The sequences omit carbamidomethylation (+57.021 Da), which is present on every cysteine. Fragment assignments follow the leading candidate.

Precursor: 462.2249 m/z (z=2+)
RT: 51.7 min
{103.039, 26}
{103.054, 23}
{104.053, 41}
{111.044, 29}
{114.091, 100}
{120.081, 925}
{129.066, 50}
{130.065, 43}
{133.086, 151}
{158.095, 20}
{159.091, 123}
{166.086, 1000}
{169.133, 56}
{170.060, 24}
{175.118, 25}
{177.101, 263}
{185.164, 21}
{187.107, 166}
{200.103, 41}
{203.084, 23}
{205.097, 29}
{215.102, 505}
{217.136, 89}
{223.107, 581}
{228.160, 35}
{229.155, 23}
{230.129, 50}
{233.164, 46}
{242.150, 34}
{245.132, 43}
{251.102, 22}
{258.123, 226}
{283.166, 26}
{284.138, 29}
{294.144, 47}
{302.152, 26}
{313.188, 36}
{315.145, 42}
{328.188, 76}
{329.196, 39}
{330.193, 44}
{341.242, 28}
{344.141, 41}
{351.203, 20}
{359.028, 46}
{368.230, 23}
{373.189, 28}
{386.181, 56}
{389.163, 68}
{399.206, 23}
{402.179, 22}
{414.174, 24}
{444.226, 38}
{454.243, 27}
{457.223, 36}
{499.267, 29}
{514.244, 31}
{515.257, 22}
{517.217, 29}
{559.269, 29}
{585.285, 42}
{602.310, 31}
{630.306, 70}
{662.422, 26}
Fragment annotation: y1 166.086; y2 223.107; y3 294.144; b2 258.123; b3 389.163; b5 559.269; b6 630.306; y2-H2O 205.097; a2 230.129; a6 602.310; internal GA 129.066; internal GAA 200.103; internal AM 203.084; internal ML-CO 217.136; internal LGA 242.150; internal ML 245.132; internal MLG 302.152; internal LGAA 313.188; internal AMLG 373.189; imm. M 104.053; imm. F 120.081; imm. W 159.091
Rank 1: WAMLGAAGF, probability 0.99
Modifications: none; Precursor mass error: -2.0 ppm; Share of listed intensity explained: 60%; Cleavages seen: 6 of 8; Measured neutral mass: 922.435 Da

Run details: Sample origin: Arabidopsis thaliana. The digestion used trypsin. Precursors were fragmented using HCD; instrument: LTQ.